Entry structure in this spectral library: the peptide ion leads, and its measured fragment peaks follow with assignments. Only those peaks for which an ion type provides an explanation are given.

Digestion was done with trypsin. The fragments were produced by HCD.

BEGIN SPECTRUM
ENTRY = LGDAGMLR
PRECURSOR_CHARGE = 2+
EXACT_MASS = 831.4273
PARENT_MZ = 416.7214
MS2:
112.087 ... 2.0 (Imm-R-NH3)
143.118 ... 13.9 (a2)
158.093 ... 7.2 (y1-NH3)
159.077 ... 4.4 (int DA-CO)
171.113 ... 17.9 (b2)
175.119 ... 25.4 (y1)
187.071 ... 1.5 (int DA)
244.093 ... 4.1 (int GDA)
260.107 ... 1.8 (int AGM)
271.177 ... 7.9 (y2-NH3)
286.140 ... 14.0 (b3)
288.202 ... 4.1 (y2)
402.217 ... 2.6 (y3-NH3)
419.245 ... 4.8 (y3)
459.240 ... 4.1 (y4-NH3)
476.265 ... 31.9 (y4)
527.230 ... 1.8 (b6-H2O)
530.279 ... 2.2 (y5-NH3)
547.303 ... 70.8 (y5)
645.305 ... 2.8 (y6-NH3)
662.329 ... 41.1 (y6)
701.340 ... 4.9 (y7-H2O)
702.328 ... 3.3 (y7-NH3)
719.351 ... 100.0 (y7)
END SPECTRUM
Est. probability: 0.99

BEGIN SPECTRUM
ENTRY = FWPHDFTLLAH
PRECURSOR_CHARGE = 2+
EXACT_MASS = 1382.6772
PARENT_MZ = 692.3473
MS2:
110.071 ... 70.1 (Imm-H)
120.081 ... 46.4 (Imm-F)
156.077 ... 100.0 (y1)
159.092 ... 26.6 (Imm-W)
207.124 ... 11.3 (int PH-CO)
209.103 ... 6.9 (y2-H2O)
227.114 ... 29.3 (y2)
235.119 ... 29.4 (int PH)
253.093 ... 5.6 (int HD)
306.160 ... 31.4 (a2)
322.188 ... 16.7 (y3-H2O)
334.155 ... 13.0 (b2)
340.198 ... 7.0 (y3)
350.146 ... 15.0 (int PHD)
477.245 ... 42.3 (y8 2+)
497.214 ... 3.7 (int PHDF)
525.772 ... 29.1 (y9 2+)
554.331 ... 5.1 (y5)
598.265 ... 7.3 (int PHDFT)
701.398 ... 10.1 (y6)
711.347 ... 14.0 (int PHDFTL)
798.416 ... 9.9 (y7-H2O)
816.426 ... 20.6 (y7)
953.483 ... 6.9 (y8)
1050.538 ... 17.7 (y9)
END SPECTRUM
Est. probability: 0.99

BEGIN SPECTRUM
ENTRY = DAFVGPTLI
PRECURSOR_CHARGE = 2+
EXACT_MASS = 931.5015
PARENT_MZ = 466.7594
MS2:
120.081 ... 100.0 (Imm-F)
127.087 ... 5.5 (int GP-CO)
132.102 ... 65.7 (y1)
155.082 ... 7.1 (int GP)
159.077 ... 37.5 (a2)
171.113 ... 4.9 (int PT-CO)
181.097 ... 10.2 (int PT-H2O)
187.072 ... 25.9 (b2)
187.145 ... 3.5 (int TL-CO)
191.118 ... 1.9 (int AF-CO)
197.129 ... 5.1 (int TL-H2O)
199.108 ... 6.8 (int PT)
215.139 ... 4.8 (int TL)
219.114 ... 2.2 (int AF)
219.150 ... 4.9 (int FV-CO)
238.119 ... 25.8 (int GPT-H2O)
245.186 ... 13.3 (y2)
247.145 ... 1.9 (int FV)
254.150 ... 2.3 (int VGP)
256.129 ... 20.3 (int GPT)
294.181 ... 4.4 (int PTL-H2O)
304.166 ... 2.7 (int FVG)
312.193 ... 2.1 (int PTL)
316.129 ... 2.1 (b3-H2O)
334.140 ... 43.0 (b3)
355.198 ... 2.5 (int VGPT)
369.213 ... 4.9 (int GPTL)
405.215 ... 2.2 (a4)
425.278 ... 2.0 (y4-H2O)
433.208 ... 8.3 (b4)
443.287 ... 3.1 (y4)
462.236 ... 3.6 (a5)
490.230 ... 9.0 (b5)
500.309 ... 2.7 (y5)
670.324 ... 2.0 (b7-H2O)
END SPECTRUM
Est. probability: 0.99